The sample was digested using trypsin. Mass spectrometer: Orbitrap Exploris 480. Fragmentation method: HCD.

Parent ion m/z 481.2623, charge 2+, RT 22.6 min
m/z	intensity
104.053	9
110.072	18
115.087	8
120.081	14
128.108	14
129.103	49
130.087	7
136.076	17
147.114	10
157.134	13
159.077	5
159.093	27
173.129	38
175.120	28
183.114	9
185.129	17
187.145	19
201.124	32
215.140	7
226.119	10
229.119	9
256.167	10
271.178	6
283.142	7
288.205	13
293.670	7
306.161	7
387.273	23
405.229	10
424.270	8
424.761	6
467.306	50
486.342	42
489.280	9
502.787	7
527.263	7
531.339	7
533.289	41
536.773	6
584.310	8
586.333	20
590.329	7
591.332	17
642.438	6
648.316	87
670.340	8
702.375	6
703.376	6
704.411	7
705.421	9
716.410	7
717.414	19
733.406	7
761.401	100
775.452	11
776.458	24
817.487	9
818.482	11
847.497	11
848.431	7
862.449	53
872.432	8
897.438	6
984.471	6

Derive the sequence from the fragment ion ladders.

The precursor's neutral mass is 960.510 Da, given m/z 481.2623 and charge 2+.

From a start of water plus a proton (19.018), the y ions read from the C-terminal end:
y1 175.120: +156.102 = R
y2 306.161: +131.041 = M
y3 405.229: +99.068 = V
y4 533.289: +128.060 = Q
y5 648.316: +115.027 = D
y6 761.401: +113.085 = L/I
y7 862.449: +101.048 = T
MH+ exceeds the last y ion by 99.07, corresponding to V

Peptide matched to the spectrum: VTIDQVMR, computed mass 960.506 Da. Note that the steps do not separate L from I.

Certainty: very strong
Interpreted peaks: 104.053 = imm(M), 173.129 = a2+, 175.120 = y1+, 183.114 = b2-H2O+, 201.124 = b2+, 306.161 = y2+, 405.229 = y3+, 533.289 = y4+, 648.316 = y5+, 761.401 = y6+, 862.449 = y7+